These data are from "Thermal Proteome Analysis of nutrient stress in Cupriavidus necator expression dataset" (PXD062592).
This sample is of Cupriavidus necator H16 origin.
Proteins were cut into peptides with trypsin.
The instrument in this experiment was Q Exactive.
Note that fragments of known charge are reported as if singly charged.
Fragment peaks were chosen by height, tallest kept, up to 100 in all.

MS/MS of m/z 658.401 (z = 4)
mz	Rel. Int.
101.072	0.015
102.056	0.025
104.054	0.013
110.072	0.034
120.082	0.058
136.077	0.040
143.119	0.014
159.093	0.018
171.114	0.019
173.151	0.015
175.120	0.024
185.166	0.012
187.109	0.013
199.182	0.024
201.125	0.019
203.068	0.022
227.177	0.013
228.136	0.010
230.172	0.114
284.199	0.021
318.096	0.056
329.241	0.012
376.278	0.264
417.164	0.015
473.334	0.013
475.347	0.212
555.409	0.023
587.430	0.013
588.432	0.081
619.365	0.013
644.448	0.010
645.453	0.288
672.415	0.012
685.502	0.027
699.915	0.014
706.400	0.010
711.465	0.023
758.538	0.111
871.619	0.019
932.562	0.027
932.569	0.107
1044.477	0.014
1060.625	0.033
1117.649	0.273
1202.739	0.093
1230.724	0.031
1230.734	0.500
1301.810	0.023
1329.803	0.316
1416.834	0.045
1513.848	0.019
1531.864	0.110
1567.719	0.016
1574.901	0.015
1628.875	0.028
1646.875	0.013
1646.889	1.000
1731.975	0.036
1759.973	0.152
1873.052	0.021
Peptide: (tmt)-K(tmt)VMDAGGLVSDDIIIGLVK(tmt)
Reliability: secure
Other possibilities: none
Modifications: a TMT 6/10/11-plex tag on the N-terminus, a TMT 6/10/11-plex tag on K1 and a TMT 6/10/11-plex tag on K19 | Elemental formula: C110[13C]12H211N24[15N]3O33S | Matched intensity: 77% | Cleavages seen: 15 of 18 | Protein match: Adenylate kinase (adk, Q0KE20) | Order taken from the database: V2-D4, A5-G6
Peak assignments: 104.054 immonium M; 143.119 GL-CO internal; 171.114 GL internal; 187.109 VS internal; 199.182 II-CO internal; 203.068 SD internal; 227.177 II internal; 228.136 GGL internal; 230.172 intact tag; 284.199 IIG internal; 318.096 SDD internal; 376.278 y1; 417.164 VSDD internal; 475.347 y2; 587.430 b1; 588.432 y3; 645.453 y4; 699.915 b10-H2O++; 758.538 y5; 871.619 y6; 932.562 b4; 1060.625 b6; 1117.649 b7; 1202.739 a8; 1230.724 b8; 1301.810 a9; 1329.803 b9; 1416.834 b10; 1513.848 b11-H2O; 1531.864 b11; 1628.875 b12-H2O; 1646.889 b12; 1731.975 a13; 1759.973 b13; 1873.052 b14